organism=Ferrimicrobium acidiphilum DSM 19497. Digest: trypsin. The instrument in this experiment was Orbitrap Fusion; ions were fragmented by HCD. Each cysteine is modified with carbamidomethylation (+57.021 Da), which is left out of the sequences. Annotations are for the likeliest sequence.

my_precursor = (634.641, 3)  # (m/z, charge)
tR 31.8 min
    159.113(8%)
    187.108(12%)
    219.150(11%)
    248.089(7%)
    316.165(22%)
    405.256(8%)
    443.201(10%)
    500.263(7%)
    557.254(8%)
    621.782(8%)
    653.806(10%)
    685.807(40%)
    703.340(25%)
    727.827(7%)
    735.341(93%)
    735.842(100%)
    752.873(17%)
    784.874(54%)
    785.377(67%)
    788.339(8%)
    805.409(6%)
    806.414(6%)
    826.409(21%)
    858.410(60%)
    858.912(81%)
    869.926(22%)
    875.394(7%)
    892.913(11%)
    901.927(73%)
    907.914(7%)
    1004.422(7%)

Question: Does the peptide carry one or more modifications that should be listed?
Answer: Modified: yes (oxidation on M13).

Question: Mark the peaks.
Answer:
443.201: y6++
557.254: y8++
685.807: y10++
735.341: y11++
784.874: y12++
858.410: y13++
901.927: y14++
187.108: b2
653.806: y10-CH4SO++
703.340: y11-CH4SO++
752.873: y12-CH4SO++
826.409: y13-CH4SO++
869.926: y14-CH4SO++
892.913: y14-H2O++
316.165: b3-H2O
159.113: a2
735.842: y11++ 13C
785.377: y12++ 13C
858.912: y13++ 13C

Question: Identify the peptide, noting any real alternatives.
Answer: VSFVVEQLDYDEM(ox)RR
ID confidence: high, 99%
Lower-ranked matches: none close

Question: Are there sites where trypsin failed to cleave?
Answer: Missed after R14; count 1.

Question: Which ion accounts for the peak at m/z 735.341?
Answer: It is y11++ at m/z 735.341: the last 11 residues (VEQLDYDEMRR), charge 2+.

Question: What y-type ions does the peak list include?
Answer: y6, y8, y10, y11, y12, y13 and y14.

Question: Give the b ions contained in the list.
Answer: b2.